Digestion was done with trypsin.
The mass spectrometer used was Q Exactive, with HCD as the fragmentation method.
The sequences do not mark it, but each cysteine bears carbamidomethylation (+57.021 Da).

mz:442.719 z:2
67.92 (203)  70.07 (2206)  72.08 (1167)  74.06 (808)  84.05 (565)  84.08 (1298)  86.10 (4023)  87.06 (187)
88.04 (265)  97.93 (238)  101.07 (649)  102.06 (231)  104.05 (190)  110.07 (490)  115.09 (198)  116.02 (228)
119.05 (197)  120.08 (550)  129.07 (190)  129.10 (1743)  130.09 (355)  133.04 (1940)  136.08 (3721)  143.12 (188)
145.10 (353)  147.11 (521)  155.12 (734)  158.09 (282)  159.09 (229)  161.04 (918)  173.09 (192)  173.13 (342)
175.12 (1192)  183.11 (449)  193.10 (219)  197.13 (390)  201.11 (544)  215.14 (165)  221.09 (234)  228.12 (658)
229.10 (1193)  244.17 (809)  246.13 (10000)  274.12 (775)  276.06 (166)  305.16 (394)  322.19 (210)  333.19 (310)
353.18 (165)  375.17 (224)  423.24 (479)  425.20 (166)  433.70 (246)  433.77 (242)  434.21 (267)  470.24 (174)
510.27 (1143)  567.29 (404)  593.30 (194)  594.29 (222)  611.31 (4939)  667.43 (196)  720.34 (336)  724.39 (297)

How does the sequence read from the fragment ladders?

Neutral mass 883.423 Da (precursor m/z 442.719, 2+).

Reading the y ions from the C-terminus, with water plus a proton (19.018) as the start:
y1 175.12: +156.10 = R
y2 322.19: +147.07 = F
y3 423.24: +101.05 = T
y4 510.27: +87.03 = S
y5 611.31: +101.04 = T
y6 724.39: +113.08 = L/I
From the last y ion up to MH+: 160.04 = C(+57.02)

Start at 1.007 (a proton) and follow the b series from the N-terminus:
b2 274.12: +273.11 = possibly C(+57.02) + L/I, or S + W (order not shown)
b3 375.17: +101.05 = T

The matched sequence, CITSTFR, has a theoretical mass of 883.422 Da. The masses do not tell L from I, so that choice is not read from the ladders.

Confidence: 0.99
Ion assignments:
| m/z | ion |
|---|---|
| 74.06 | imm(T) |
| 86.10 | imm(L/I) |
| 120.08 | imm(F) |
| 133.04 | a(1)+ |
| 158.09 | y(1)-NH3+ |
| 175.12 | y(1)+ |
| 197.13 | int. IT-H2O |
| 215.14 | int. IT |
| 246.13 | a(2)+ |
| 274.12 | b(2)+ |
| 305.16 | y(2)-NH3+ |
| 322.19 | y(2)+ |
| 375.17 | b(3)+ |
| 423.24 | y(3)+ |
| 434.21 | parent-NH3++ |
| 510.27 | y(4)+ |
| 593.30 | y(5)-H2O+ |
| 594.29 | y(5)-NH3+ |
| 611.31 | y(5)+ |
| 724.39 | y(6)+ |